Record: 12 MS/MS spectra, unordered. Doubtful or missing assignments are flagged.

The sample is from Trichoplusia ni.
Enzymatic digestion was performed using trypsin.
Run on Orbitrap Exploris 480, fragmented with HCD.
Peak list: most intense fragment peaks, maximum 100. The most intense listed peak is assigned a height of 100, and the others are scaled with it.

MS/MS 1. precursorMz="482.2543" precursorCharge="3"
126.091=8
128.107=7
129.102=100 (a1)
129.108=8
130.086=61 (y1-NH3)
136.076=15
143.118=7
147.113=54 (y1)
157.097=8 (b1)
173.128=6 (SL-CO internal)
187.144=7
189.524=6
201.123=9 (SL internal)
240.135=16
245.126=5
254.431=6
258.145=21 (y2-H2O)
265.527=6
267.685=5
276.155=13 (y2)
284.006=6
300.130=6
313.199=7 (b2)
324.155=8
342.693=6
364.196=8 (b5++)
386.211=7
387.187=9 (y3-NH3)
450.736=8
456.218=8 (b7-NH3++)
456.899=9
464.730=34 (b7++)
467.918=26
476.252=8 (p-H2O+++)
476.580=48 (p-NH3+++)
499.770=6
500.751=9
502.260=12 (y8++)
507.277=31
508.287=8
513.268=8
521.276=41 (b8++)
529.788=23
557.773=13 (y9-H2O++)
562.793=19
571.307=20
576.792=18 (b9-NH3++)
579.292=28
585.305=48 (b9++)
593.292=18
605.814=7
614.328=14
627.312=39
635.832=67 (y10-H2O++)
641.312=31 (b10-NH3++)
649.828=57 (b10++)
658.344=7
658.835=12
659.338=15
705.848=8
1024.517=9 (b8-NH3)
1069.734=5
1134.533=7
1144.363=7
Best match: [+43.0058]-LREERNSLQEK, strong
PTMs: carbamylation on the N-terminus
Molecular formula: C58H101N21O22
Precursor neutral mass: 1443.741 Da

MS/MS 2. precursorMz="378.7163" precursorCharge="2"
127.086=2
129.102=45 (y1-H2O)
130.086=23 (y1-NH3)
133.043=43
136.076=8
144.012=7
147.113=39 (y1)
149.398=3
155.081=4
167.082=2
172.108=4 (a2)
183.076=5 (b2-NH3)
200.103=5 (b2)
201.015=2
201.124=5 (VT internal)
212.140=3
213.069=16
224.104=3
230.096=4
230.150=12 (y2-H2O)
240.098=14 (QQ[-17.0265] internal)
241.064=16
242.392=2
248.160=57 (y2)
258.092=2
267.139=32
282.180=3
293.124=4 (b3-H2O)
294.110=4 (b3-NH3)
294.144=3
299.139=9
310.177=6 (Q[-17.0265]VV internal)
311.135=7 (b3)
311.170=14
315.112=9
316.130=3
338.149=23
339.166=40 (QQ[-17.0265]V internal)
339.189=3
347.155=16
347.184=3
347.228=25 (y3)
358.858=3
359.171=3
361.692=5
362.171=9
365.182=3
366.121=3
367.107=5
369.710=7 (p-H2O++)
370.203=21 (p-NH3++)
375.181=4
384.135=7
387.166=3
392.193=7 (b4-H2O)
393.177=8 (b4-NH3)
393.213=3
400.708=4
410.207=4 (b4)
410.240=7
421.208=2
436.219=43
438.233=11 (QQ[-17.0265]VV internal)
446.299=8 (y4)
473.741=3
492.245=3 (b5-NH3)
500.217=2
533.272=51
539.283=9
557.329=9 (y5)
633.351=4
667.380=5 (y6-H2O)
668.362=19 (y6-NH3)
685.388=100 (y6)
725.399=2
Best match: AQQ[-17.0265]VVTK, moderate; alternatively AQ[-17.0265]QVVTK, very weak
These differ only in where the modification sits.
Precursor neutral mass: 755.418 Da

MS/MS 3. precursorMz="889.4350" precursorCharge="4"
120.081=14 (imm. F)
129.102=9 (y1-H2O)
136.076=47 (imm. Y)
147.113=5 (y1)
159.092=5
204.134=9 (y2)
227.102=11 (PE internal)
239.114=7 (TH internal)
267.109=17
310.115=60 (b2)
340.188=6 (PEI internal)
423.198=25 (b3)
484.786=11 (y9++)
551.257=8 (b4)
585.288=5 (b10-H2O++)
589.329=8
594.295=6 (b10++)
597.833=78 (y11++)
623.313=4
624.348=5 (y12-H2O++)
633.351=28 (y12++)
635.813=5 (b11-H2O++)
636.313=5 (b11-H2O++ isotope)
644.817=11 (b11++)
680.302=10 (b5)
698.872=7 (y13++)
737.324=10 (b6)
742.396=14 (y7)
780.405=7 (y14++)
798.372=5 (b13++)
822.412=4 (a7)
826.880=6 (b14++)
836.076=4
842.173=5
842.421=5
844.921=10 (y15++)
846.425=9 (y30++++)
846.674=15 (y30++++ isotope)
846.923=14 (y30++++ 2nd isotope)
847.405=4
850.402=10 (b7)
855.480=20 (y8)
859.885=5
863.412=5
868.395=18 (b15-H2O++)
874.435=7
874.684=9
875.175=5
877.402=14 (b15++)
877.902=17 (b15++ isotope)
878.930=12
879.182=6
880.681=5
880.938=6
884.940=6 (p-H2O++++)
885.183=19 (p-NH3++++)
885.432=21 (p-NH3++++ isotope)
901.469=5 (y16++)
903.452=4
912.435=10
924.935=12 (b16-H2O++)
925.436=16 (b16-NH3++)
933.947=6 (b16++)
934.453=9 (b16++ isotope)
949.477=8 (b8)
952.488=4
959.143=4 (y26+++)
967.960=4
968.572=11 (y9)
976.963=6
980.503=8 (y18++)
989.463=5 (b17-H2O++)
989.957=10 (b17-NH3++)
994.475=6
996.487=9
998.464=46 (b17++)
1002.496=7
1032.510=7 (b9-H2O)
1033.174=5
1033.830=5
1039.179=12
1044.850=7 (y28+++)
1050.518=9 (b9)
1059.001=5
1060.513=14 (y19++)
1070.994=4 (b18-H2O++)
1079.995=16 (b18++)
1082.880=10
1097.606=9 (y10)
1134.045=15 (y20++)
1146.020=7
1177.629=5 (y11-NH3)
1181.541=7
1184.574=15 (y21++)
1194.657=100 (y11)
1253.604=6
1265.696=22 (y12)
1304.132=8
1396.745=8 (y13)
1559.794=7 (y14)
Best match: [+43.0058]-EHIQEGIVTHTFC[+57.0215]GTIEYMAPEILTRSGHGK, moderate
Precursor neutral mass: 3553.711 Da

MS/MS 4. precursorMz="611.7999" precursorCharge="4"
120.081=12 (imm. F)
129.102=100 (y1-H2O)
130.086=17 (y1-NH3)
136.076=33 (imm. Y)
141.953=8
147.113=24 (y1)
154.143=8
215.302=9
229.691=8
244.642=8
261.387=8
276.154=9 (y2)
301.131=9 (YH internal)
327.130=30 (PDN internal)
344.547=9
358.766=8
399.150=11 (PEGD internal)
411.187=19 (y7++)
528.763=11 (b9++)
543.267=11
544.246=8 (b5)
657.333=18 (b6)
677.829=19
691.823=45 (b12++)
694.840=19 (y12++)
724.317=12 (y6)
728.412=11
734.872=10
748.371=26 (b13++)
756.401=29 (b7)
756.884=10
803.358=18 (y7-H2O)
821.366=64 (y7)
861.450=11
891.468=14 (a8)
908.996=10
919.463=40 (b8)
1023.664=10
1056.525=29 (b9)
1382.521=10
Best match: [+43.0058]-GERSAIVYHPDNLKPEGDFEK, moderate
Precursor neutral mass: 2443.170 Da

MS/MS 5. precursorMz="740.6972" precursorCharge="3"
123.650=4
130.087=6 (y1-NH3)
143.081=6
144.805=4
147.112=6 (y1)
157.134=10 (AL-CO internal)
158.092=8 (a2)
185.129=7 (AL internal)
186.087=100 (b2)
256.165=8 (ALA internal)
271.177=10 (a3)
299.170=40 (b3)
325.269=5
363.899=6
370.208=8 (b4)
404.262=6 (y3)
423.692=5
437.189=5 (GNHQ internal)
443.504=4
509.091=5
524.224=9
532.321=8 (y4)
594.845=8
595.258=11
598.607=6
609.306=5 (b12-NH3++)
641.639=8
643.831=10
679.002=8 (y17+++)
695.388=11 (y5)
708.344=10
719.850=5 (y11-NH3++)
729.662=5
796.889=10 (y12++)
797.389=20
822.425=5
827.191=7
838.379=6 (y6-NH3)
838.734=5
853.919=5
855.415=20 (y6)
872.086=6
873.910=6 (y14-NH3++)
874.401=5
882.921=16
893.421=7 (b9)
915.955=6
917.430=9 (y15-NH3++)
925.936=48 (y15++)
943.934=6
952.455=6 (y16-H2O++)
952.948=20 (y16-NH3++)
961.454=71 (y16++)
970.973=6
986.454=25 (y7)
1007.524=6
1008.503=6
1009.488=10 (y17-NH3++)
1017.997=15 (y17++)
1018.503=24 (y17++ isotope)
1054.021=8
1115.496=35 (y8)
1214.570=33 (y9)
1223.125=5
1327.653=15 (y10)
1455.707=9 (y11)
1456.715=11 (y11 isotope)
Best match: [+43.0058]-AALASGNHQIVEMC[+57.0215]YQRTK, strong
PTMs: carbamylation on the N-terminus and carbamidomethylation on C14
Molecular formula: C92H150N30O30S2
Precursor neutral mass: 2219.070 Da

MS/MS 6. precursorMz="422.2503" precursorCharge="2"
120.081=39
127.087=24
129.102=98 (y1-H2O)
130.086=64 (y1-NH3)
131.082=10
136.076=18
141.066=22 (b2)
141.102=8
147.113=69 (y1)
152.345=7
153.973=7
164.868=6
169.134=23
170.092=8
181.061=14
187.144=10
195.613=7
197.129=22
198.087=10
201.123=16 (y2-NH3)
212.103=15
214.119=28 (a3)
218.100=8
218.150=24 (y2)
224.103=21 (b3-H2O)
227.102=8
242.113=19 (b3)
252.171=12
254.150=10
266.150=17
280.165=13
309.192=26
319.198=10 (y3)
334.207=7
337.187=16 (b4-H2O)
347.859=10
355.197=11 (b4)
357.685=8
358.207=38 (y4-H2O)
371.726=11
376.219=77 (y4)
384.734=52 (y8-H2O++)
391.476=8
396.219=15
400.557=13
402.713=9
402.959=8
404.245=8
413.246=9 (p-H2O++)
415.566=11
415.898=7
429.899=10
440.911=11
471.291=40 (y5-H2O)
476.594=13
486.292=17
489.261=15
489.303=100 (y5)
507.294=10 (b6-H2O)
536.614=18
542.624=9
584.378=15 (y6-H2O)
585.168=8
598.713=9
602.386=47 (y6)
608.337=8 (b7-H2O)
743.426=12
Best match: GT[-18.0106]TLIGTAK, weak; alternatively GTT[-18.0106]LIGTAK, very weak
These differ only in where the modification sits.
Precursor neutral mass: 842.486 Da

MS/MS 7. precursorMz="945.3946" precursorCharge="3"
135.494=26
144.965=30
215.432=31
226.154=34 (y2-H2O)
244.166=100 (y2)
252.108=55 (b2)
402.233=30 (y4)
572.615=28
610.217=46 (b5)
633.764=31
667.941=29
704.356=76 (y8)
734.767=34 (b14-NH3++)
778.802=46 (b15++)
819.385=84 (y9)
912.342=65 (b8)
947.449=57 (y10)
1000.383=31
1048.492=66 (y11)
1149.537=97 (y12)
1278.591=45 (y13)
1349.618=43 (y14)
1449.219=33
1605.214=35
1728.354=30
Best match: NHEDNSNTSNSNGNAETTQN[+0.9840]GGSTSAPK, strong
PTMs: deamidation on N20
Molecular formula: C107H168N38O53
Precursor neutral mass: 2833.162 Da

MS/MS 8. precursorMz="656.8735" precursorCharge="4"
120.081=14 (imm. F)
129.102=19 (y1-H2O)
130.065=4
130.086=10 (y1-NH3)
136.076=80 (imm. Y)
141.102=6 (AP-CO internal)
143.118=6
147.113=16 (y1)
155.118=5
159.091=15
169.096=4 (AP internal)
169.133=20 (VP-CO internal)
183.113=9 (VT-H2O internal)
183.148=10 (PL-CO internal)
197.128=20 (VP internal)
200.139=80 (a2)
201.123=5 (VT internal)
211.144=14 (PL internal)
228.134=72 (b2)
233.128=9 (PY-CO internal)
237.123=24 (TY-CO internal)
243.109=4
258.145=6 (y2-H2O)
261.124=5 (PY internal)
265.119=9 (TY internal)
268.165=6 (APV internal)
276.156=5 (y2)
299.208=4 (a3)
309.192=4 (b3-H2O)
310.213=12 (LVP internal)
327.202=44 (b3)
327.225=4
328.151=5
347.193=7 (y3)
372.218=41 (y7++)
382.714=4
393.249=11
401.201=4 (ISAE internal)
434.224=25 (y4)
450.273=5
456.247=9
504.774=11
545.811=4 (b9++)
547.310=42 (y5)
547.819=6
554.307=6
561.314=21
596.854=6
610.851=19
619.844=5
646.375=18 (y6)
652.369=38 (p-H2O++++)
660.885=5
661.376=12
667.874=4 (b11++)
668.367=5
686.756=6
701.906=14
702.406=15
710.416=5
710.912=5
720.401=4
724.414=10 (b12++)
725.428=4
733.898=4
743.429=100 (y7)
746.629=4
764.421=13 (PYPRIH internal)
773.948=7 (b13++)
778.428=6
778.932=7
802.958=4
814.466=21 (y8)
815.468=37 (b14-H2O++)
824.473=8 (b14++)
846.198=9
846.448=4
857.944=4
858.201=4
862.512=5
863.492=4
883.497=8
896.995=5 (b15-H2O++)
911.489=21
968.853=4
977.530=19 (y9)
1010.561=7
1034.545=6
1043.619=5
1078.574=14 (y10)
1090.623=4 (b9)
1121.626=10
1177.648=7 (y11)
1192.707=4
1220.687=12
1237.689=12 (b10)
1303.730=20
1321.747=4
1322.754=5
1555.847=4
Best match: NLVPYPRIHFPLVTYAPVISAEK, very strong
PTMs: none
Molecular formula: C126H194N30O31
Precursor neutral mass: 2623.465 Da

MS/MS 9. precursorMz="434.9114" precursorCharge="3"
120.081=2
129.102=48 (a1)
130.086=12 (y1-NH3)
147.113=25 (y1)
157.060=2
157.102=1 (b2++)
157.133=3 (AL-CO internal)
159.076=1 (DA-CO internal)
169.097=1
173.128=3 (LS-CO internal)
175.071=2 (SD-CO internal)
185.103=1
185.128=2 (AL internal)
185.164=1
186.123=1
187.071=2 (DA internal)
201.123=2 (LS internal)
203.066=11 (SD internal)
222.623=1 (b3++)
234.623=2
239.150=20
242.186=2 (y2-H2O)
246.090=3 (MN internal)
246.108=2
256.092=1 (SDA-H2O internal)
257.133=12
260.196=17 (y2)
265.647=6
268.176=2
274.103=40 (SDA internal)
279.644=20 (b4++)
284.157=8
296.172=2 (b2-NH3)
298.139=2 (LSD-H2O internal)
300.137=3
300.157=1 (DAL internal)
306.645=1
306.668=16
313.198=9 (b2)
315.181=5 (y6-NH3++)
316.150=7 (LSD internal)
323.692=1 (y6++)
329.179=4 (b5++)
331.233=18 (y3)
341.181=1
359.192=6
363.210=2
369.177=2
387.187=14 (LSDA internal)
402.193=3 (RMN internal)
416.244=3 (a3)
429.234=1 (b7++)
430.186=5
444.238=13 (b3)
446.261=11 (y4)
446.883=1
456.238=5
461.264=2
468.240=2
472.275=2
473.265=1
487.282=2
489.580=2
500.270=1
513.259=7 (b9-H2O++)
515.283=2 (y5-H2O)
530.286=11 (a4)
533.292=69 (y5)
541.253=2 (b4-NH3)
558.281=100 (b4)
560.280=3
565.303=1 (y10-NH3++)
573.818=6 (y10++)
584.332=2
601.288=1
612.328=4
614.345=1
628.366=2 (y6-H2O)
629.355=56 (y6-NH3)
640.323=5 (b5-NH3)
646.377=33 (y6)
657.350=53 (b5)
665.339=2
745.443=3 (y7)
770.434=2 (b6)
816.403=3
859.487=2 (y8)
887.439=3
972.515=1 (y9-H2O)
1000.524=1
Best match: [+57.0215]-VRMNVLSDALK, strong
PTMs: carbamidomethylation on the N-terminus
Molecular formula: C55H99N17O17S
Precursor neutral mass: 1301.712 Da

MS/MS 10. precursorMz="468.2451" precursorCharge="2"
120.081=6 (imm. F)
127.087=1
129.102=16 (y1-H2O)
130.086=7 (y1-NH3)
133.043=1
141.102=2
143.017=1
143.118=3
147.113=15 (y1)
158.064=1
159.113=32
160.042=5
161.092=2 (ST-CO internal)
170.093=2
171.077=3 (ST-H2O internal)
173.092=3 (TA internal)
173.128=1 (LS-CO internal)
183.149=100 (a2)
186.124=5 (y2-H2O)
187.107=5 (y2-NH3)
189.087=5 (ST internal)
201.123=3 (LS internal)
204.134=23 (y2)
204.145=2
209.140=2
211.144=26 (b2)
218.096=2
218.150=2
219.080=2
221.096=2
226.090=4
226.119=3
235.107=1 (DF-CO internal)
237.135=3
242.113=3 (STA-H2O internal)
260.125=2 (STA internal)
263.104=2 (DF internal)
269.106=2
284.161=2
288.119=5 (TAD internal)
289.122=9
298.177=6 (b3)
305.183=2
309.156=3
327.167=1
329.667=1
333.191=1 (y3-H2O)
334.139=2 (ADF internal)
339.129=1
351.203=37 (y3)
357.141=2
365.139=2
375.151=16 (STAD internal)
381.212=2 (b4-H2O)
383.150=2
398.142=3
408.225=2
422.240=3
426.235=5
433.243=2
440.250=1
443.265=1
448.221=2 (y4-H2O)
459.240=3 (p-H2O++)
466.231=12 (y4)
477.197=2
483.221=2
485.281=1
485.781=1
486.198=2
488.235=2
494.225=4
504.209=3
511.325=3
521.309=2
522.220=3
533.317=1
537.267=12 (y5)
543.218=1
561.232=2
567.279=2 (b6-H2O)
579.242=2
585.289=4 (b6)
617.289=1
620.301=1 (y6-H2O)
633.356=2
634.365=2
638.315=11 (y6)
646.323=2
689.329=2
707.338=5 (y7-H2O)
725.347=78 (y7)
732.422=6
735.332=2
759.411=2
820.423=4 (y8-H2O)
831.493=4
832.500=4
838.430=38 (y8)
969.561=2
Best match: PLSTADFGK, very strong
PTMs: none
Molecular formula: C42H66N10O14
Precursor neutral mass: 934.476 Da

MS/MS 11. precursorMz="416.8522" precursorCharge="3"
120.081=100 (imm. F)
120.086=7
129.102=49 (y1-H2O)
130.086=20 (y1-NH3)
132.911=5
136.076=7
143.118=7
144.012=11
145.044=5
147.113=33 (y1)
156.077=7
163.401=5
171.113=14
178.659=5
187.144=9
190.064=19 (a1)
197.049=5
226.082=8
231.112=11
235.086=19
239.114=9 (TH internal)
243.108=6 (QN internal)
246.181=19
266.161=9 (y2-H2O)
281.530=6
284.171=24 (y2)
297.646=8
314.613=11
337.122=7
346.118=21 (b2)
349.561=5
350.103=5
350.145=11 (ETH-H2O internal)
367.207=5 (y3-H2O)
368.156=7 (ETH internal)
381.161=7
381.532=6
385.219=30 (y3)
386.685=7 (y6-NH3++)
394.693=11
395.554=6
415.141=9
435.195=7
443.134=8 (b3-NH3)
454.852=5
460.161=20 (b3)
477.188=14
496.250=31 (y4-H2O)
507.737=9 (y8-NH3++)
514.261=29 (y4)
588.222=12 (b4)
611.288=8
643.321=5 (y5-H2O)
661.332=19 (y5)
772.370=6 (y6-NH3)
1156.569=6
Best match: [+57.0215]-C[+57.0215]QNQFETHK, moderate
Precursor neutral mass: 1247.535 Da

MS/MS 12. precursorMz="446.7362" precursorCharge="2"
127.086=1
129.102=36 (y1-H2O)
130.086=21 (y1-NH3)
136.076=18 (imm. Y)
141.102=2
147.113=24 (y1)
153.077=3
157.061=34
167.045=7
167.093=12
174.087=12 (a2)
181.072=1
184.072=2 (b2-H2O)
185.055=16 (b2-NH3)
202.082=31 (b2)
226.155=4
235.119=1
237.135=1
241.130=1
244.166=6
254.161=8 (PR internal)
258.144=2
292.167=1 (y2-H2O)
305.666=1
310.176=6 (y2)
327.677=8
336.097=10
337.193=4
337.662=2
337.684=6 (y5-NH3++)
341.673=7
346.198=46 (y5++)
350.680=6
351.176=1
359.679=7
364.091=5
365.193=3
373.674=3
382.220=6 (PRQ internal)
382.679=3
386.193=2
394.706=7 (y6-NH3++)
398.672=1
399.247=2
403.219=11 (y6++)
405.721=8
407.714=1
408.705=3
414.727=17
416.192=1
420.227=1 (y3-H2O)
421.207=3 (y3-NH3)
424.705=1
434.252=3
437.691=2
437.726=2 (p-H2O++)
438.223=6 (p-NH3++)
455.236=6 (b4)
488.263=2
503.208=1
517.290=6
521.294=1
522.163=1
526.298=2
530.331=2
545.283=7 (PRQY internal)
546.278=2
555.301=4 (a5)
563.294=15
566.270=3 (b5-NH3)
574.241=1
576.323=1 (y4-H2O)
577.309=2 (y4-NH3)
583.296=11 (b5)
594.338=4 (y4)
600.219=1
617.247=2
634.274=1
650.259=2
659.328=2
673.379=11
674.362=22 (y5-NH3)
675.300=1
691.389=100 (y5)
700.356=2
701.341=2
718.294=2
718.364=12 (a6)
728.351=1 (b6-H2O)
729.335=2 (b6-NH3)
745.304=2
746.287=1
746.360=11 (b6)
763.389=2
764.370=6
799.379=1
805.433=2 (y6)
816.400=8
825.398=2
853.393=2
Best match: SNPRQYK, very strong
PTMs: none
Molecular formula: C38H61N13O12
Precursor neutral mass: 891.458 Da